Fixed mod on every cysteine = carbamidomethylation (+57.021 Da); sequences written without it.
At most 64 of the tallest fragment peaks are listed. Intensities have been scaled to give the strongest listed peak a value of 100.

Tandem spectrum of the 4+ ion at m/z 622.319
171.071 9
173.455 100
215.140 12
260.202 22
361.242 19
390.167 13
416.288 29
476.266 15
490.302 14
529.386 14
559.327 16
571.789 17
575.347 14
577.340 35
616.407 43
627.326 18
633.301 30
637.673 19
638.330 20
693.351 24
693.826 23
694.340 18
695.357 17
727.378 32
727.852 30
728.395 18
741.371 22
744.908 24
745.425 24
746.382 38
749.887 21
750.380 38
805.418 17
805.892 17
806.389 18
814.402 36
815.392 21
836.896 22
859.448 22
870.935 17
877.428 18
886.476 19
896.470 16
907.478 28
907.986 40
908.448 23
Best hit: LKDM(+15.99)ELIELNEAFAAQSLGVIK + a calcium ion in place of two protons (+37.947 Da) (site open)
Estimated confidence: 40%
Other candidates: something else, probability 60%
Neutral mass: 2485.247 Da
Fragment matches: y2 = 260.20, y4 = 416.29, y6 = 616.41, y12-H2O++ = 627.33, b5 = 633.30, y13++ = 693.35, y14-NH3++ = 741.37, b6 = 746.38, y14++ = 749.89, y15-H2O++ = 805.42, y15-NH3++ = 805.89, y15-NH3++ iso1 = 806.39, y15++ = 814.40, b7 = 859.45, y16++ = 870.94

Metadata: The sample analysed here came from Fusobacterium nucleatum subsp. nucleatum ATCC 23726. Conditions of this sample: strain: ATCC 23726. Proteolysis was carried out with trypsin. Acquired on Orbitrap Fusion with HCD.